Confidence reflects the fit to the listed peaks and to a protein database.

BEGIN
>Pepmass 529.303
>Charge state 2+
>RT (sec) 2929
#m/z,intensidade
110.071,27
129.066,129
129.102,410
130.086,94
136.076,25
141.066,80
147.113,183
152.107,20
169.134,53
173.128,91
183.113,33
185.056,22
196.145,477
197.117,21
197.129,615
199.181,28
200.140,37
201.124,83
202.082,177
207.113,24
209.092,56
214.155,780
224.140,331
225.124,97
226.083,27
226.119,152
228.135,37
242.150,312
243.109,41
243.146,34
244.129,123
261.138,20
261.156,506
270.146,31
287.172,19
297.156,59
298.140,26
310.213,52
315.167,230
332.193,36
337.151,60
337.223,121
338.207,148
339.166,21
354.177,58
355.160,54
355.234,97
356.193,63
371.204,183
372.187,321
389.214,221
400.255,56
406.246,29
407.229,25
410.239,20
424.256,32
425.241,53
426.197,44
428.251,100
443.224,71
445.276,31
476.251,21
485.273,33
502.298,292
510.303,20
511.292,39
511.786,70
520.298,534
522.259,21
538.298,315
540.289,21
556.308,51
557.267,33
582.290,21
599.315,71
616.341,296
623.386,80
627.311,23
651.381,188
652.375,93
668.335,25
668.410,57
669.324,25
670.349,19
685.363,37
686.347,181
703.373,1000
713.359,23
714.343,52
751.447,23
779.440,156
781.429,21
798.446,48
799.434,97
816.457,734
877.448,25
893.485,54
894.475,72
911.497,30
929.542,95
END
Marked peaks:
  129.102 y1-H2O
  130.086 y1-NH3
  147.113 y1
  173.128 internal-LS-CO
  183.113 internal-LS-H2O
  200.140 internal-NL-CO
  201.124 internal-LS
  202.082 internal-SN
  214.155 a2
  224.140 b2-H2O
  225.124 b2-NH3
  228.135 internal-NL
  242.150 b2
  243.109 internal-QN
  243.146 y2-H2O
  244.129 y2-NH3
  261.156 y2
  297.156 internal-LSN-H2O
  315.167 internal-LSN
  337.223 b3-H2O
  338.207 b3-NH3
  355.234 b3
  356.193 internal-NLQ
  371.204 y3-H2O
  372.187 y3-NH3
  389.214 y3
  424.256 b4-H2O
  425.241 b4-NH3
  428.251 internal-LLSN
  443.224 internal-SNLQ
  485.273 y4-NH3
  502.298 y4
  520.298 precursor-H2O^2
  538.298 b5-H2O
  556.308 b5
  599.315 y5-NH3
  616.341 y5
  651.381 b6-H2O
  685.363 y6-H2O
  686.347 y6-NH3
  703.373 y6
  779.440 b7-H2O
  798.446 y7-H2O
  799.434 y7-NH3
  816.457 y7
  893.485 b8-H2O
  894.475 b8-NH3
  911.497 b8
  929.542 y8
Candidate: QLLSNLQNK (99%)
Mods: none | Elemental formula: C45H80N14O15 | Matched intensity: 75% | Bond coverage: 8 of 8 | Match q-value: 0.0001 | From protein: Rubrerythrin family protein (GQ588_04790, A0A857DHP0) | Position in protein: 124-132 | Order not shown by the fragments: none

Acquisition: The analysed material came from Dehalobacter restrictus. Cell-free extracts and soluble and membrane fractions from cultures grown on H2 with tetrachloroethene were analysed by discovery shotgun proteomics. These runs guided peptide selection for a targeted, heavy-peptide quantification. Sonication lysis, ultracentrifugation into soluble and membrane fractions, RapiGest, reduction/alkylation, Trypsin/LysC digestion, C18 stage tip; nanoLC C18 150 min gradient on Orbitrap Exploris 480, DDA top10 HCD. Proteolytic enzyme: trypsin. Run on Orbitrap Exploris 480, fragmented with HCD.